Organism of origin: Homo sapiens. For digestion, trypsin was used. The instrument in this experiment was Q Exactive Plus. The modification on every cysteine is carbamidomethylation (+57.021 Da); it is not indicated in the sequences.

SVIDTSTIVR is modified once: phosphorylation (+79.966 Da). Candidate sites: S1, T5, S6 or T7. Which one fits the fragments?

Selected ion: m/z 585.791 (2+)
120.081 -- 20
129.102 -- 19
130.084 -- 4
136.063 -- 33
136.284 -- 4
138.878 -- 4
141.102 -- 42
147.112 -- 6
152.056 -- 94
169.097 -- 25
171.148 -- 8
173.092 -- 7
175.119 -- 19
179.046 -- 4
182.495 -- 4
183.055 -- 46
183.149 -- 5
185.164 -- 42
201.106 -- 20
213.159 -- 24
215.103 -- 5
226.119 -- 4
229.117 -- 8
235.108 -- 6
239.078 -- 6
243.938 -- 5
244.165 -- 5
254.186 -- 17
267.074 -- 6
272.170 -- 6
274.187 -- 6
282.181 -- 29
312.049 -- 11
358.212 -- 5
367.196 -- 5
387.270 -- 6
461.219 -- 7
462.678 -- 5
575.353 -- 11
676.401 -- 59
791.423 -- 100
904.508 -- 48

Result: site S1, S[Phospho]VIDTSTIVR. With the modification on S1 there is a fit to y(6) at 676.401, y(7) at 791.423 and y(8) at 904.508; with it on T5 there is not. There is a fit between y(6) at 676.401, y(7) at 791.423 and y(8) at 904.508 and S1, and none between y(6) at 676.401, y(7) at 791.423 and y(8) at 904.508 and S6. S1 accounts for y(6) at 676.401, y(7) at 791.423 and y(8) at 904.508, which T7 cannot do.

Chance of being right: 0.99
Peak identities: 169.097 (b(2)-H3PO4); 175.119 (y(1)); 239.078 (a(2)); 267.074 (b(2)); 274.187 (y(2)); 282.181 (b(3)-H3PO4); 387.270 (y(3)); 575.353 (y(5)); 676.401 (y(6)); 791.423 (y(7)); 904.508 (y(8))